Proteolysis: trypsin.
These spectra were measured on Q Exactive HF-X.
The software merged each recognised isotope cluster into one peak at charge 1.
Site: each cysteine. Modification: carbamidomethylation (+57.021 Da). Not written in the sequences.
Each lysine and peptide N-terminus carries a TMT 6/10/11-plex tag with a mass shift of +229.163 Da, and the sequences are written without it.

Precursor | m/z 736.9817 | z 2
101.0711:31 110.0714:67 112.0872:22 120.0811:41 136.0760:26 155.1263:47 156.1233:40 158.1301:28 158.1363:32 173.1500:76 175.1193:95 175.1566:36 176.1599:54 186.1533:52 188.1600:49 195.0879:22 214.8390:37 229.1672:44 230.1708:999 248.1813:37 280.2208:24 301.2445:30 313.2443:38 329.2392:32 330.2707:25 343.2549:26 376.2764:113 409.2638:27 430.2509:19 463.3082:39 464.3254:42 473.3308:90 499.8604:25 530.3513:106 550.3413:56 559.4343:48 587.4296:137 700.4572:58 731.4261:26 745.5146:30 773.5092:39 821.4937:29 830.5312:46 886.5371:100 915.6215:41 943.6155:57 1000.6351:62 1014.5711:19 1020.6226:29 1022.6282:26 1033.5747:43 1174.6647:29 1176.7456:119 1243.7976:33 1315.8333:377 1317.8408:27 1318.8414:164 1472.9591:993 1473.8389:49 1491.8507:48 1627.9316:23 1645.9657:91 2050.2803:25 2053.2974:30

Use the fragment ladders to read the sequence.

With m/z 736.9817 and charge 2+, the precursor has a neutral mass of 1471.949 Da.

With water plus a proton (19.018) as the starting point, the y ladder from the C-terminus reads:
y1 376.2764: +357.2586 = K(+229.16)
y2 473.3308: +97.0544 = P
y3 530.3513: +57.0205 = G
y5 700.4572: +170.1059 = a gap, perhaps A + V, or G + L/I
y6 886.5371: +186.0799 = W
Last y ion to MH+: 586.42 = K(+229.16) with the terminal +229.16

b-ion series, N-terminus onward, starting at 1.007 (a proton):
b1 587.4296: +586.4223 = K(+229.16) with the terminal +229.16
b2 773.5092: +186.0796 = W
b3 830.5312: +57.0220 = G
b4 943.6155: +113.0843 = L/I
b5 1000.6351: +57.0196 = G
What is left from the last b ion to MH+ less water: 454.31 = a gap, perhaps K(+229.16) + P

KWGLGPK matches; calculated mass 1471.948 Da. Note that the steps do not separate L from I.

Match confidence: 99%
Matched peaks: 376.2764 y1, 473.3308 y2, 530.3513 y3, 700.4572 y5, 886.5371 y6, 587.4296 b1, 773.5092 b2, 830.5312 b3, 943.6155 b4, 1000.6351 b5, 463.3082 b4-H2O++, 559.4343 a1, 745.5146 a2, 915.6215 a4, 1472.9591 precursor, 230.1708 intact tag